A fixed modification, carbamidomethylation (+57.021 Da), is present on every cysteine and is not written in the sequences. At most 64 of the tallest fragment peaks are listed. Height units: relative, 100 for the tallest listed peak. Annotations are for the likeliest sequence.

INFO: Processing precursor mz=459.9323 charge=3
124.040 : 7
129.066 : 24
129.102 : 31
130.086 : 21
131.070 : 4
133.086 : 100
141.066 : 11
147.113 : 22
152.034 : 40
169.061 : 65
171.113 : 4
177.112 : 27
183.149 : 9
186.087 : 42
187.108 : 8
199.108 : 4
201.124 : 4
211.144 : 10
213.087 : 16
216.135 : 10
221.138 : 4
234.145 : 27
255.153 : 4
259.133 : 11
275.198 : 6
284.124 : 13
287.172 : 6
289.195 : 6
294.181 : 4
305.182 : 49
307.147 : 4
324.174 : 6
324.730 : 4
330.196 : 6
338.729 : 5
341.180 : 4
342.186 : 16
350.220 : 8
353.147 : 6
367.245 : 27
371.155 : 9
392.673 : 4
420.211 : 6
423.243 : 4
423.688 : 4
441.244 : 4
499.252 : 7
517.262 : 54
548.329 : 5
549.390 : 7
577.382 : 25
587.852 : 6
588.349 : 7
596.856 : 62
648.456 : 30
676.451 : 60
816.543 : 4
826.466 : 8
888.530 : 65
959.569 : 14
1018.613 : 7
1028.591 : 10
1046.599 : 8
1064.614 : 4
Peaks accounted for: y1 +K (147.113); y2 +S (234.145); y3 +A (305.182); y4 +D (420.211); y5 +P (517.262); y5^2+ (259.133); y8 +PLV (826.466); y10^2+ +LR (548.329); y11^2+ +P (596.856); b2 +GQ (186.087); y1-H2O (129.102); y1-NH3 (130.086); y2-H2O (216.135); y3-H2O (287.172); y5-H2O (499.252); y11-H2O^2+ (587.852); y11-NH3^2+ (588.349); b2-NH3 (169.061); internal PDA (284.124); internal PLR (367.245); internal PDAS (371.155); internal PLRPL (577.382); internal PLRPLV (676.451)
Likeliest peptide: GQPLRPLVPDASK
Conf.: almost certain, 99%
Also possible: none
Modifications: none
Molecular formula: C61H104N18O18
Mass error: -1.8 ppm
Explained intensity: 53%
Bond coverage: 8 of 12
From protein: PDZ and LIM domain protein 7 (PDLIM7, Q9NR12)
Residues: 133-145
Order not fixed by the main ion series: G1-Q2, L4-R5, P6-V8

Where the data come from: Taxonomy: Homo sapiens. Fragmentation method: HCD.